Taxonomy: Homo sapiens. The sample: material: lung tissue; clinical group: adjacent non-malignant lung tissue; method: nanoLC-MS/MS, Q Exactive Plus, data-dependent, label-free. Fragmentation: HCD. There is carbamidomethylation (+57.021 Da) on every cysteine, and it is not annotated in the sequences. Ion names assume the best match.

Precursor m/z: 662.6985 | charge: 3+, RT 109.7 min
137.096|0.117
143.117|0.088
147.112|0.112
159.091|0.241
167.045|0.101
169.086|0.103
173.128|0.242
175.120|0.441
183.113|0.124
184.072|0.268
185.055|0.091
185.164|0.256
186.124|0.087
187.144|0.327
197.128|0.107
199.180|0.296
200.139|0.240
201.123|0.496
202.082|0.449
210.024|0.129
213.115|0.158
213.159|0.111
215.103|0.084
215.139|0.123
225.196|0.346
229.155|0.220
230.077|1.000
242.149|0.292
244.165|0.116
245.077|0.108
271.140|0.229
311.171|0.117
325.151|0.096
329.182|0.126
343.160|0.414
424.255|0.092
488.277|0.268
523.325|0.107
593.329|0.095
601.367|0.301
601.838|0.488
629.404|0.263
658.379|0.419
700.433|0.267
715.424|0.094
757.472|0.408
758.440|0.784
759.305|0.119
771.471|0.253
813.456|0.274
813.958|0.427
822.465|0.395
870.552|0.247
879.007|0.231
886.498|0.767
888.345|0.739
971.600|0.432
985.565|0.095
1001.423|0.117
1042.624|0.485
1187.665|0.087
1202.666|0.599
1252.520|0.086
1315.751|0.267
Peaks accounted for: y1 +K 147.11; y5 629.40; y6 +Q 757.47; y7 +L 870.55; y8 +T 971.60; y10 +CA 1202.67; y10^2+ 601.84; y11 +L 1315.75; y11^2+ 658.38; y13^2+ +SL 758.44; y14^2+ +Q 822.47; y15^2+ +L 879.01; b2 +ND 230.08; b3 +L 343.16; y3-17^2+ 200.14; y10-17^2+ 593.33; y14-18^2+ 813.46; y14-17^2+ 813.96; b3-18 325.15; a2 202.08; int. SL-28 173.13; int. SL-18 183.11; int. VL-28 185.16; int. TL-28 187.14; int. TL-18 197.13; int. SL 201.12; int. VL 213.16; int. TL 215.14; int. LQ 242.15; int. LQS-18 311.17; int. LQS 329.18
Sequence: NDLQSLLCATLQNVLRK (99%)
Formula: C84H148N26O27S | Calculated monoisotopic mass: 1985.0728 Da | Mass error: +0.4 ppm | Matched intensity: 58% | From protein: Importin subunit beta-1 (KPNB1, Q14974) | Neutral mass: 1985.074 Da | Stretches of unproven order: N1-D2, S5-L6, C8-A9, N13-R16